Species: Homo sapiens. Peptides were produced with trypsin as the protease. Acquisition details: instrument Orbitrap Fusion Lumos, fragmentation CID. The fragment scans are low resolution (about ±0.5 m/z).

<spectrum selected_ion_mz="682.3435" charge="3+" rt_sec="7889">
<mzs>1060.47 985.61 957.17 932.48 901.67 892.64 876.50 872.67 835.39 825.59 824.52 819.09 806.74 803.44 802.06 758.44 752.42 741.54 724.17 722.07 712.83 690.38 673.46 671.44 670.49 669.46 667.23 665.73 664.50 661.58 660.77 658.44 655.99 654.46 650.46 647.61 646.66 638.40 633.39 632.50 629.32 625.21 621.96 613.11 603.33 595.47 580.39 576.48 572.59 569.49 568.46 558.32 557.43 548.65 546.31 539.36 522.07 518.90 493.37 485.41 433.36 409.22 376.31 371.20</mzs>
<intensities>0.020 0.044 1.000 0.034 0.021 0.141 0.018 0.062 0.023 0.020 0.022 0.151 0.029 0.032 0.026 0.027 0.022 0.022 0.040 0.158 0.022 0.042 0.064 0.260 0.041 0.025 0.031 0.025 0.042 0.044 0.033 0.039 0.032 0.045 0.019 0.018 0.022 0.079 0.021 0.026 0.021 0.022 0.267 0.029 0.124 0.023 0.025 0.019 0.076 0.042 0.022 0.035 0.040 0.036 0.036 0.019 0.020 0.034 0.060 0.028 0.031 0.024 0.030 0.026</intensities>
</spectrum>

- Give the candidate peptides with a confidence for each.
  [TMT6plex]-LAASGEGGLQELSGHFEN, firm

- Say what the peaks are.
  y3 409.22, y4 546.31, y5 603.33, y6 690.38, y7 803.44, y8 932.48, y9 1060.47, b3 485.41, b6 758.44, b9 985.61, b11^2+ 621.96, b13^2+ 722.07, b15^2+ 819.09, b16^2+ 892.64, b17^2+ 957.17

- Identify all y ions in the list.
  y3, y4, y5, y6, y7, y8 and y9.

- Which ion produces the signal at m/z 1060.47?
  The signal at m/z 1060.47 is annotated y9: the last 9 residues (QELSGHFEN), charge 1+.